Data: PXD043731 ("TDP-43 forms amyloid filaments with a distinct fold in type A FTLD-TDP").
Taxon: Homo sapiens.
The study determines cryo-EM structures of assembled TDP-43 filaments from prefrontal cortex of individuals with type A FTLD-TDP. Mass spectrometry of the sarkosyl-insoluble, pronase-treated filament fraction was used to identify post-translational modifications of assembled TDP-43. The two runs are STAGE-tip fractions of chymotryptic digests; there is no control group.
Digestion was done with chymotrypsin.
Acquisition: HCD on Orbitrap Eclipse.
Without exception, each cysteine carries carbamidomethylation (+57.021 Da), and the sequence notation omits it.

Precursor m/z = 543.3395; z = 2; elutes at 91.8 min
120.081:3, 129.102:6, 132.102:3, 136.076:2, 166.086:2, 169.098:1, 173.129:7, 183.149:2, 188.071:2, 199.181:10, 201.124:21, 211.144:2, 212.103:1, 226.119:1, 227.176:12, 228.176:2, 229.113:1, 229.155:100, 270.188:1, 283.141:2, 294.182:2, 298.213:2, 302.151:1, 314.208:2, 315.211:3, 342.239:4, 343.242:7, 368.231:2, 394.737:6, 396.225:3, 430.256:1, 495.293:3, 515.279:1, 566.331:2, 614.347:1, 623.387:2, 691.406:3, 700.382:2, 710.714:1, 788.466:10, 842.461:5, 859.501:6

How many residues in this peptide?
The peptide is 11 residues long.

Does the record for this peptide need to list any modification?
No, none to report.

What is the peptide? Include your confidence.
- LLAPGAGIVKF | secure

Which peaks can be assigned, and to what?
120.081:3 imm F, 129.102:6 unknown, 132.102:3 unknown, 136.076:2 unknown, 166.086:2 y1, 169.098:1 unknown, 173.129:7 unknown, 183.149:2 unknown, 188.071:2 unknown, 199.181:10 a2, 201.124:21 unknown, 211.144:2 unknown, 212.103:1 unknown, 226.119:1 internal APG, 227.176:12 b2, 228.176:2 unknown, 229.113:1 unknown, 229.155:100 unknown, 270.188:1 unknown, 283.141:2 internal PGAG, 294.182:2 y2, 298.213:2 b3, 302.151:1 unknown, 314.208:2 unknown, 315.211:3 unknown, 342.239:4 unknown, 343.242:7 unknown, 368.231:2 unknown, 394.737:6 y8(2+), 396.225:3 internal PGAGI, 430.256:1 y9(2+), 495.293:3 internal PGAGIV, 515.279:1 unknown, 566.331:2 unknown, 614.347:1 unknown, 623.387:2 unknown, 691.406:3 unknown, 700.382:2 unknown, 710.714:1 unknown, 788.466:10 y8, 842.461:5 unknown, 859.501:6 y9

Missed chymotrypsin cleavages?
The sequence shows 2: after L1 and L2.

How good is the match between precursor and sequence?
0.0 ppm, based on a calculated m/z of 543.3395.